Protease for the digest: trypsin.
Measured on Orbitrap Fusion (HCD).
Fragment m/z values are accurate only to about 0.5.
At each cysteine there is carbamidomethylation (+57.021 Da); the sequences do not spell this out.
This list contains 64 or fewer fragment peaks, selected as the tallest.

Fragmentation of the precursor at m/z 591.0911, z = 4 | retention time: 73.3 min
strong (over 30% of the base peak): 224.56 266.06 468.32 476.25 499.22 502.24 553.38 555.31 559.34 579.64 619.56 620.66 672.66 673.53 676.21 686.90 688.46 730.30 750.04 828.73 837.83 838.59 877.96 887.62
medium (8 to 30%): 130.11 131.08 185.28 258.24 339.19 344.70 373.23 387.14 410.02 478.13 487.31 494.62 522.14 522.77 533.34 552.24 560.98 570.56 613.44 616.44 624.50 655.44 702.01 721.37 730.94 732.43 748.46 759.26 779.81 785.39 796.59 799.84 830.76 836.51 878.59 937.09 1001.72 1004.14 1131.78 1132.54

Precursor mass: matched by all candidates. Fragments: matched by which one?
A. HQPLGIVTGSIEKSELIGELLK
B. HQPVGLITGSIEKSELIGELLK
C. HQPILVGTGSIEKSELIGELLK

C, i.e. HQPILVGTGSIEKSELIGELLK. Looking at matched b and y ions, we get 16 for A, 14 for B and 18 for C.

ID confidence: 99%
Peaks accounted for:
y16++: 837.83
b4: 476.25
b2: 266.06
y5: 559.34
y6: 672.66
y4: 502.24
b6: 688.46
y13++: 730.30
y12++: 686.90
y1-NH3: 130.11
b6++: 344.70
y7: 785.39
b16-H2O++: 836.51
y3: 373.23
b11++: 552.24
y6-NH3: 655.44
y9: 1001.72